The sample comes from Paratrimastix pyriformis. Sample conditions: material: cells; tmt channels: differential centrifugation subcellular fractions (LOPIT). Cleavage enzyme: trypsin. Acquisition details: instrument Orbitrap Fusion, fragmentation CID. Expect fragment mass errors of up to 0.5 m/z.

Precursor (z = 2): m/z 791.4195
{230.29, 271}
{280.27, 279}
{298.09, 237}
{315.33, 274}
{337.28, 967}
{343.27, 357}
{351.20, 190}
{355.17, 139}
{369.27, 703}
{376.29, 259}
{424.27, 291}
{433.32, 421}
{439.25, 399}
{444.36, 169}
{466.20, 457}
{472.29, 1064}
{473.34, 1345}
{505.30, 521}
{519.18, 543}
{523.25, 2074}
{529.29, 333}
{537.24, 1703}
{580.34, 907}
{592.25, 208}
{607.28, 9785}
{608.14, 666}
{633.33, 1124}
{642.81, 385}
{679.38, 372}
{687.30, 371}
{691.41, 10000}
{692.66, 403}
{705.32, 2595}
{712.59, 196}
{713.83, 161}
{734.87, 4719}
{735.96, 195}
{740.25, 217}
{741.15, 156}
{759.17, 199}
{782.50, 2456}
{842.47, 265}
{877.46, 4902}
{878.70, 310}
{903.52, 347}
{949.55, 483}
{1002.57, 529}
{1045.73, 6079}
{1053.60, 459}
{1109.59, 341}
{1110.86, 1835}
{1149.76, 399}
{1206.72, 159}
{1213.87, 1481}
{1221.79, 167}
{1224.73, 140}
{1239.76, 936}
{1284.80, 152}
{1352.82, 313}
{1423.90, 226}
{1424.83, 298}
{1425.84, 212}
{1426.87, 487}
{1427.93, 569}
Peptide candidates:
1) [Acetyl]-ASPAPAPAPFC[Carbamidomethyl]PK[TMT6plex] [secure]
Explained intensity: 76% | Bonds covered: 10 of 12 | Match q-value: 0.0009 | Protein match: UDP-glucuronic acid decarboxylase 1 (PAPYR_10609, A0ABQ8U5L2) | Location: 2-14 | Order taken from the database: P7-A8, P9-F10
Ions assigned:
280.27 b3-H2O
298.09 b3
351.20 b4-H2O
369.27 b4
376.29 y1
466.20 b5
473.34 y2
519.18 b6-H2O
523.25 y7^2
537.24 b6
607.28 y9^2
633.33 y3
642.81 y10^2
687.30 b8-H2O
691.41 y11^2
705.32 b8
734.87 y12^2
782.50 parent-H2O^2
877.46 y5
949.55 b10
1045.73 y7
1109.59 b11
1213.87 y9